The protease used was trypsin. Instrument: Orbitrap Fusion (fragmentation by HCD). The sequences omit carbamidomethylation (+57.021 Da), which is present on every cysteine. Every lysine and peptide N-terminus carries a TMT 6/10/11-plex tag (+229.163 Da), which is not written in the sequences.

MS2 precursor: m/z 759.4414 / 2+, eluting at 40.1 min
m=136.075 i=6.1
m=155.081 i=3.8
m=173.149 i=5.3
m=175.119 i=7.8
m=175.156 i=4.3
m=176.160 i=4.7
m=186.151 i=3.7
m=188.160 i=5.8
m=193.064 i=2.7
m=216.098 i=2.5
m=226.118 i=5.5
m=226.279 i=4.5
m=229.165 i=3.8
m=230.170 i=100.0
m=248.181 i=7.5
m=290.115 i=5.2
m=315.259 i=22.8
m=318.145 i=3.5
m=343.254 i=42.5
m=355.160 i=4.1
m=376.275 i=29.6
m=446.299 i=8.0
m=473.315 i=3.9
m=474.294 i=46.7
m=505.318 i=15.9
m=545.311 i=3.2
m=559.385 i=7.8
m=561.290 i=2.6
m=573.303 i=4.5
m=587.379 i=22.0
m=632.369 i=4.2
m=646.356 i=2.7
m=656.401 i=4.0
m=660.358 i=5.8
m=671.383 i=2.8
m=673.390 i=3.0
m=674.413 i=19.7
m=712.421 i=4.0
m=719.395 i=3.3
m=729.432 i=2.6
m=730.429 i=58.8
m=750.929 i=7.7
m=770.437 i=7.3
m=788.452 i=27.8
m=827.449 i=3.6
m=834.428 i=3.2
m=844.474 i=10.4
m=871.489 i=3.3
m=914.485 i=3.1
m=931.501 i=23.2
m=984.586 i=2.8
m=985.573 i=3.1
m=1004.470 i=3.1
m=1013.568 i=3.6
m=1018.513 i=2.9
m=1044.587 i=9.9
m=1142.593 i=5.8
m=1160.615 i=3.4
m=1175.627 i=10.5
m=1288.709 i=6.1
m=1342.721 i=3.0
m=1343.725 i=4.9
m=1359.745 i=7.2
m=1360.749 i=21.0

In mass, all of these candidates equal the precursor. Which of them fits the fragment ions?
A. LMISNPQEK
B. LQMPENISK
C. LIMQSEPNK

A

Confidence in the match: confident, 99%
Identified fragments:
ion	m/z
y1	376.275
y2	505.318
y4	730.429
y5	844.474
y6	931.501
y7	1044.587
y8	1175.627
b1	343.254
b2	474.294
b3	587.379
b4	674.413
b5	788.452
b7	1013.568
y4-H2O	712.421
y5-NH3	827.449
y6-NH3	914.485
b4-H2O	656.401
b5-H2O	770.437
a1	315.259
a2	446.299
a3	559.385
a7	985.573
p-NH3++	750.929
PQ internal	226.118
PQE internal	355.160
whole tag	230.170